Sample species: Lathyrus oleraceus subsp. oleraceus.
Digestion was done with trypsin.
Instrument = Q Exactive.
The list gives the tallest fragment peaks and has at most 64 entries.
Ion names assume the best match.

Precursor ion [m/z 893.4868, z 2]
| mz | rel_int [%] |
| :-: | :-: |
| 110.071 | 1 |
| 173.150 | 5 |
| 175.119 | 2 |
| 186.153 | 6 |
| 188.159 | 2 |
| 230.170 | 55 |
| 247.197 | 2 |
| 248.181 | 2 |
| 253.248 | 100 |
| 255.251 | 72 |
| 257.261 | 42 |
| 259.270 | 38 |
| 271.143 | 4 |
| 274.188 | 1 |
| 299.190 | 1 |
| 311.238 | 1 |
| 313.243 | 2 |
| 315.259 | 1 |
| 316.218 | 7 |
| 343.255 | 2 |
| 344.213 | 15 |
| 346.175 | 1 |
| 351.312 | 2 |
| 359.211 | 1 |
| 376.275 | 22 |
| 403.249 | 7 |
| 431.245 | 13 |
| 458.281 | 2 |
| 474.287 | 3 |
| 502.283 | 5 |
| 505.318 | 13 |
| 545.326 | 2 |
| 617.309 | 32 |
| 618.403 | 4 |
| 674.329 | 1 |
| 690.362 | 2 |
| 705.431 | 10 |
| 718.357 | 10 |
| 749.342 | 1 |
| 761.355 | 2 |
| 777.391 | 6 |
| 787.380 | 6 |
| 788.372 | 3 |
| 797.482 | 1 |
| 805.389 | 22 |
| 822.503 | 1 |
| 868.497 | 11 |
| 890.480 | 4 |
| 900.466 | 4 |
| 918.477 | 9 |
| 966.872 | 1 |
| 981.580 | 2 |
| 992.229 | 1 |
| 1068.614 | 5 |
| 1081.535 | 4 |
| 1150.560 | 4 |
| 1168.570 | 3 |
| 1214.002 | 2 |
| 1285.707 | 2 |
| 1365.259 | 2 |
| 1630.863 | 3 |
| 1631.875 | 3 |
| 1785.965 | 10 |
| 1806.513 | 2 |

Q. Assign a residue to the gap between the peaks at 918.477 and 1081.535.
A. The difference is 163.058, which corresponds to tyrosine (Y), residue mass 163.063.

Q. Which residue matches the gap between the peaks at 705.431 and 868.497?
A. The gap is 163.066, which matches tyrosine (Y), residue mass 163.063.

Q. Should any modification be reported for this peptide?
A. Yes, the peptide has a TMT 6/10/11-plex tag on the N-terminus and a TMT 6/10/11-plex tag on K12.

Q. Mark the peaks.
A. 230.170 = intact tag; 316.218 = a1; 344.213 = b1; 376.275 = y1; 403.249 = a2; 431.245 = b2; 474.287 = a3; 502.283 = b3; 505.318 = y2; 617.309 = b4; 618.403 = y3; 690.362 = a5; 705.431 = y4; 718.357 = b5; 777.391 = a6; 787.380 = b6-18; 805.389 = b6; 868.497 = y5; 890.480 = a7; 900.466 = b7-18; 918.477 = b7; 981.580 = y6; 1068.614 = y7; 1081.535 = b8; 1150.560 = b9-18; 1168.570 = b9; 1785.965 = prec

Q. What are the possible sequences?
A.
#1 [+229.1629]-NSADTSIYSIEK[+229.1629] (firm)